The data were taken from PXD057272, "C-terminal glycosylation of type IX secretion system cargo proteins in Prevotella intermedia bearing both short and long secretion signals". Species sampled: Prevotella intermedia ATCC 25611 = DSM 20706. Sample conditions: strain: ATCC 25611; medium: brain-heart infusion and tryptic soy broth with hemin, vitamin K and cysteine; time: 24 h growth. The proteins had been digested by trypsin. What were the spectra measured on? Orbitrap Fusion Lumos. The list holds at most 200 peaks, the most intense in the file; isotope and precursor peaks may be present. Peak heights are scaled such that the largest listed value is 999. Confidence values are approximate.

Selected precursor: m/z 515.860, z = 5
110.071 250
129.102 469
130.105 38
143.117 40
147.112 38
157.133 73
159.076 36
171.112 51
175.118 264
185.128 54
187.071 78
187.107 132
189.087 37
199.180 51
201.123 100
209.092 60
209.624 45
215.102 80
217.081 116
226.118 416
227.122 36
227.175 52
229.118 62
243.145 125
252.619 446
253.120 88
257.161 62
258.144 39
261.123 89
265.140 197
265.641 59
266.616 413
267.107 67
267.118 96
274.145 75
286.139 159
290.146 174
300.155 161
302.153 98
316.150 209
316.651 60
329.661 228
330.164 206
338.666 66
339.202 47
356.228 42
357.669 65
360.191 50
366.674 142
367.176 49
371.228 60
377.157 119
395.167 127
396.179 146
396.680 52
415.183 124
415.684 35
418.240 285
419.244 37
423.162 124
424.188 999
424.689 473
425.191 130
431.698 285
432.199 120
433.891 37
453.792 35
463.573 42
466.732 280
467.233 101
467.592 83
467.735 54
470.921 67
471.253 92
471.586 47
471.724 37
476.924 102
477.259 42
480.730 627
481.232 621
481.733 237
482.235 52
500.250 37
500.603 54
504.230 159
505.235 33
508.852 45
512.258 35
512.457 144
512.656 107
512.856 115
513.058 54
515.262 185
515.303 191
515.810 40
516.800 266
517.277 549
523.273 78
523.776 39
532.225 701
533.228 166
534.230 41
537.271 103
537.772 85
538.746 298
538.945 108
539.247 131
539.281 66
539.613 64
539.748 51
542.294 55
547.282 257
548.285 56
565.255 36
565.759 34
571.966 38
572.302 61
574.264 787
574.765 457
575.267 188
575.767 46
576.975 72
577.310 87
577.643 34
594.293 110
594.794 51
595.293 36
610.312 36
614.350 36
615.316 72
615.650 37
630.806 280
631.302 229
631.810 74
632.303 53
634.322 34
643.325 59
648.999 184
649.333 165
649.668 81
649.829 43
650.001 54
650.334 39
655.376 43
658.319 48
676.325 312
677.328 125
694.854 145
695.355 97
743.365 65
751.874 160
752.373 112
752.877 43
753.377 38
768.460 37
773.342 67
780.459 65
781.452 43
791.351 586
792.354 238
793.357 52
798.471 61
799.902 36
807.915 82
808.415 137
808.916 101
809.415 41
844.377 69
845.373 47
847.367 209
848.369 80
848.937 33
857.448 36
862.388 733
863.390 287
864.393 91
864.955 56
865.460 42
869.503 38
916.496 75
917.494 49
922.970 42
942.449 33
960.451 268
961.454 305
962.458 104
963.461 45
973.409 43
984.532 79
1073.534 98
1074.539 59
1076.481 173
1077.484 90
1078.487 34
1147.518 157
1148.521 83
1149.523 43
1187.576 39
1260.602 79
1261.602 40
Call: HEQHVTDLINKLADVADEEKDR
How sure: 0.99
Also possible: nothing close
Calculated monoisotopic mass: 2574.2674 Da | Intensity explained: 79% | Bond coverage: 20 of 21 | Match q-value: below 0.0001 | Observed mass: 2574.264 Da | Order not shown by the fragments: H1-E2
Explained peaks: 424.188 -> b7(2+); 574.264 -> y10(2+); 862.388 -> y7; 532.225 -> b4; 480.730 -> b8(2+); 481.232 -> b8(2+) 13C; 791.351 -> y6; 424.689 -> b7(2+) 13C; 574.765 -> y10(2+) 13C; 266.616 -> b4(2+); 676.325 -> y5; 961.454 -> y8; 538.746 -> y9(2+); 863.390 -> y7 13C; 431.698 -> y7(2+); 418.240 -> y3; 630.806 -> y11(2+); 960.451 -> b8; 175.118 -> y1; 547.282 -> y4; 110.071 -> Imm-H; 792.354 -> y6 13C; 481.733 -> b8(2+) 13C2; 631.302 -> y11(2+) 13C; 329.661 -> y5-H2O(2+); 316.150 -> b5(2+); 847.367 -> b7; 330.164 -> internal-TDL; 265.140 -> y4-H2O(2+); 575.267 -> y10(2+) 13C2; 648.999 -> y17(3+); 290.146 -> y2; 1076.481 -> y9; 533.228 -> b4 13C; 649.333 -> y17(3+) 13C; 300.155 -> internal-LAD; 751.874 -> y13(2+); 504.230 -> a4; 286.139 -> internal-ADV; 1147.518 -> y10; 396.179 -> y6(2+); 694.854 -> y12(2+); 512.457 -> parent-NH3(5+); 366.674 -> b6(2+); 808.415 -> y14(2+); 187.107 -> internal-DV-CO; 539.247 -> y9(2+) 13C; 425.191 -> b7(2+) 13C2; 395.167 -> b3; 677.328 -> y5 13C; 243.145 -> internal-NK; 415.183 -> b7-H2O(2+); 432.199 -> y7(2+) 13C; 377.157 -> b3-H2O; 217.081 -> internal-TD; 512.856 -> parent-NH3(5+) 13C2; 752.373 -> y13(2+) 13C; 594.293 -> b10(2+); 538.945 -> b14(3+); 512.656 -> parent-NH3(5+) 13C; 962.458 -> y8 13C; 537.271 -> b9(2+); 476.924 -> b12(3+); 808.916 -> y14(2+) 13C; 201.123 -> internal-VT; 1073.534 -> b9; 695.355 -> y12(2+) 13C; 267.118 -> b4(2+) 13C; 864.393 -> y7 13C2; 1077.484 -> y9 13C; 577.310 -> y15(3+) 13C; 537.772 -> b9(2+) 13C; 1148.521 -> y10 13C; 807.915 -> b14(2+); 649.668 -> y17(3+) 13C2; 215.102 -> internal-DV; 848.369 -> b7 13C; 1260.602 -> y11; 187.071 -> internal-AD; 274.145 -> y4(2+); 157.133 -> internal-LA-CO; 615.316 -> y16(3+); 576.975 -> y15(3+); 844.377 -> y7-H2O; 267.107 -> b2; 773.342 -> y6-H2O; 539.281 -> b14(3+) 13C; 338.666 -> y5(2+); 357.669 -> b6-H2O(2+); 743.365 -> y13-NH3(2+); 539.613 -> b14(3+) 13C2; 229.118 -> internal-DL; 572.302 -> b15(3+) 13C; 316.651 -> b5(2+) 13C; 265.641 -> y4-H2O(2+) 13C; 1074.539 -> b9 13C; 548.285 -> y4 13C; 864.955 -> y15(2+); 185.128 -> internal-LA; 513.058 -> parent-NH3(5+) 13C3; 500.603 -> b13(3+); 650.001 -> y17(3+) 13C3; 227.175 -> internal-LI; 396.680 -> y6(2+) 13C; 482.235 -> b8(2+) 13C3; 793.357 -> y6 13C2; 539.748 -> y9(2+) 13C2; 171.112 -> internal-VA; 199.180 -> internal-LI-CO; 594.794 -> b10(2+) 13C; 367.176 -> b6(2+) 13C; 658.319 -> y5-H2O; 845.373 -> y7-H2O 13C; 575.767 -> y10(2+) 13C3; 963.461 -> y8 13C2; 209.624 -> y3(2+); 752.877 -> y13(2+) 13C2; 1149.523 -> y10 13C2; 356.228 -> internal-INK; 865.460 -> y15(2+) 13C; 477.259 -> b12(3+) 13C; 463.573 -> y12(3+); 534.230 -> b4 13C2; 809.415 -> y14(2+) 13C2; 143.117 -> internal-VA-CO; 1261.602 -> y11 13C; 1187.576 -> b10; 258.144 -> internal-EK; 571.966 -> b15(3+); 753.377 -> y13(2+) 13C3; 615.650 -> y16(3+) 13C; 419.244 -> y3 13C; 189.087 -> internal-TD-CO; 471.724 -> b8-H2O(2+); 799.902 -> y14-NH3(2+); 857.448 -> b15(2+); 565.255 -> y10-H2O(2+); 595.293 -> b10(2+) 13C2; 159.076 -> internal-AD-CO; 415.684 -> b7-H2O(2+) 13C; 512.258 -> parent-H2O(5+); 565.759 -> y10-H2O(2+) 13C; 1078.487 -> y9 13C2; 577.643 -> y15(3+) 13C2; 505.235 -> a4 13C; 848.937 -> b15-NH3(2+); 942.449 -> b8-H2O